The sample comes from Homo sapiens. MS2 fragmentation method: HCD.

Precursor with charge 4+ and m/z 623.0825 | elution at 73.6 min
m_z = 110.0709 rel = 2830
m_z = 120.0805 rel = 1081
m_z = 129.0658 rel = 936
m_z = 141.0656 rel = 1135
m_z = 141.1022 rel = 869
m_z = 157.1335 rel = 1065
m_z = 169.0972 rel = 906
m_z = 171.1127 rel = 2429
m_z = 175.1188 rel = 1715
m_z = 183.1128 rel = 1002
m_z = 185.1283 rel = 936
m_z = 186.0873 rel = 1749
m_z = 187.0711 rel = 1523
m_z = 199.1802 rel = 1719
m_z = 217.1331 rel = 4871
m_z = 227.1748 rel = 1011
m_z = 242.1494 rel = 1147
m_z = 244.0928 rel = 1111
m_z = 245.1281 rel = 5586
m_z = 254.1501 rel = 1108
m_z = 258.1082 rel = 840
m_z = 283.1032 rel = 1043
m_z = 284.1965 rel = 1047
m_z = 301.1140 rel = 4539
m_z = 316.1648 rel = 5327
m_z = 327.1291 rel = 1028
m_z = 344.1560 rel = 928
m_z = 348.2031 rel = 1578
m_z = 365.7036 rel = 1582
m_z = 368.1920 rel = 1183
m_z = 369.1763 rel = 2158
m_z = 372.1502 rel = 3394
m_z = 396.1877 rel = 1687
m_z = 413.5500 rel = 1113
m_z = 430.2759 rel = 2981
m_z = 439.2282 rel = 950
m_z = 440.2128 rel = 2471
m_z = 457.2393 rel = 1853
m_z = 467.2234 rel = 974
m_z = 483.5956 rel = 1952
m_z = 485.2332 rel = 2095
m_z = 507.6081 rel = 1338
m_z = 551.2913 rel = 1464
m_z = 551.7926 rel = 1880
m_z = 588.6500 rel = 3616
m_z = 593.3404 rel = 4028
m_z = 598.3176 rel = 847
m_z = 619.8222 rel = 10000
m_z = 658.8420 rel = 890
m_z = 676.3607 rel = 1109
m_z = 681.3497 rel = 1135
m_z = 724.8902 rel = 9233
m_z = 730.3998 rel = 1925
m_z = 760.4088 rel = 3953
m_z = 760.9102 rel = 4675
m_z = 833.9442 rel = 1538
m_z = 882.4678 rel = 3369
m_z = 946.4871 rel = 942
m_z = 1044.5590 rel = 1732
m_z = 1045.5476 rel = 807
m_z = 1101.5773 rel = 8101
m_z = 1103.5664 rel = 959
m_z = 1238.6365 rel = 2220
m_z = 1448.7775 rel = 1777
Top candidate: GGADALLGAPFAPLHGGGSLHYALAR
Confidence: very high, 99%
Runners-up: none close
Mods: none | Chemical formula: C113H173N33O31 | Calculated mass: 2488.2975 Da | Mass error: +1.4 ppm | Share of listed intensity explained: 87% | Bond coverage: 17 of 25 | From protein: Neurofilament heavy polypeptide (NEFH, P12036) | Position in protein: 5-30 | Species: Homo sapiens | Neutral mass: 2488.301 Da
Peak assignments: 110.0709 = immonium H, 120.0805 = immonium F, 129.0658 = int(GA), 141.1022 = int(AP-CO), 157.1335 = int(AL-CO), 169.0972 = int(AP), 171.1127 = int(LG), 175.1188 = y1, 185.1283 = int(AL), 186.0873 = b3, 187.0711 = int(AD), 199.1802 = int(LL-CO), 217.1331 = int(PF-CO), 227.1748 = int(LL), 242.1494 = int(LGA), 244.0928 = int(GAD), 245.1281 = int(PF), 258.1082 = int(ADA), 283.1032 = b4-H2O, 284.1965 = int(LLG), 301.1140 = b4, 316.1648 = int(APF), 344.1560 = a5, 348.2031 = int(PLH), 365.7036 = y6 2+, 372.1502 = b5, 413.5500 = y12 3+, 430.2759 = y4, 457.2393 = a6, 467.2234 = b6-H2O, 483.5956 = y14 3+, 485.2332 = b6, 551.2913 = y11 2+, 551.7926 = y11 2+ iso1, 588.6500 = y17 3+, 593.3404 = y5, 598.3176 = b7, 619.8222 = y12 2+, 676.3607 = y13 2+, 724.8902 = y14 2+, 730.3998 = y6, 760.4088 = y15 2+, 760.9102 = y15 2+ iso1, 833.9442 = y16 2+, 882.4678 = y17 2+, 1044.5590 = y10, 1101.5773 = y11, 1238.6365 = y12, 1448.7775 = y14